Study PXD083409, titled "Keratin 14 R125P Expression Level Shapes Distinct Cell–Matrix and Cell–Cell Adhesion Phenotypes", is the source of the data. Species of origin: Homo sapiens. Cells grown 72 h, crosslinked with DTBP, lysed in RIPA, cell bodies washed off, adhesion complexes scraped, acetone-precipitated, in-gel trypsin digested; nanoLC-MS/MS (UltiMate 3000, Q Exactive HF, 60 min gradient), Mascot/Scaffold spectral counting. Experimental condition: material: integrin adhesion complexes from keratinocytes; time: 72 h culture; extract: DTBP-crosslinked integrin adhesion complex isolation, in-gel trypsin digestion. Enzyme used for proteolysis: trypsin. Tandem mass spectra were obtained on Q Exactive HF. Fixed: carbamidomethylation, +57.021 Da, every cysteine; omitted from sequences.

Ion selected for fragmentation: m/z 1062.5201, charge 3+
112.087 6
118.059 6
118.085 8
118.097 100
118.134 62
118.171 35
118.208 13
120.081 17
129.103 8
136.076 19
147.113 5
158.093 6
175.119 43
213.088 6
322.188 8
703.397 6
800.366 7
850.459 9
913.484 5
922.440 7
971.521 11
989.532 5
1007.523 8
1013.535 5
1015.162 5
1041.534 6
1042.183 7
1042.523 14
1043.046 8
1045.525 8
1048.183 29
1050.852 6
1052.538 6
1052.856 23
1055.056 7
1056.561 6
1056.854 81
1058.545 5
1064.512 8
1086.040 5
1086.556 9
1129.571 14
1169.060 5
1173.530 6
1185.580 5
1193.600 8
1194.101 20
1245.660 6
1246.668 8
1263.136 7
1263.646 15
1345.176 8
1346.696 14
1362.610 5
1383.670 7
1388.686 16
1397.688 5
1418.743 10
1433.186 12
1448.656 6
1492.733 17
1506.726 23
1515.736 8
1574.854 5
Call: [Acetyl]-TSYSYRQSSATSSFGGLGGGSVRFGPGVAFR
Match probability: 0.90
Modifications: acetylation on the N-terminus; Chemical formula: C140H209N41O45; Theoretical neutral mass: 3184.5326 Da; Precursor error: +1.8 ppm; Protein: Keratin, type I cytoskeletal 19 (KRT19, P08727); Position in protein: 2-32; Observed mass: 3184.538 Da; Order not shown by the fragments: T1-R6, T11-S13, F14-R23, G25-A29
Identified fragments: 175.119: y_1, 322.188: y_2, 703.397: y_7, 850.459: y_8, 1042.523: y_22++, 1086.040: y_23++, 1129.571: y_24++, 1193.600: y_25++, 800.366: b_6, 1173.530: b_10, 1448.656: b_13, 158.093: y_1-NH3, 989.532: y_9-NH3, 1346.696: y_14-NH3, 1263.136: y_26-NH3++, 213.088: b_2-H2O, 1056.854: p-NH3+++, 112.087: imm R-NH3, 120.081: imm F, 136.076: imm Y, 1194.101: y_25++ M+1, 1263.646: y_26-NH3++ M+1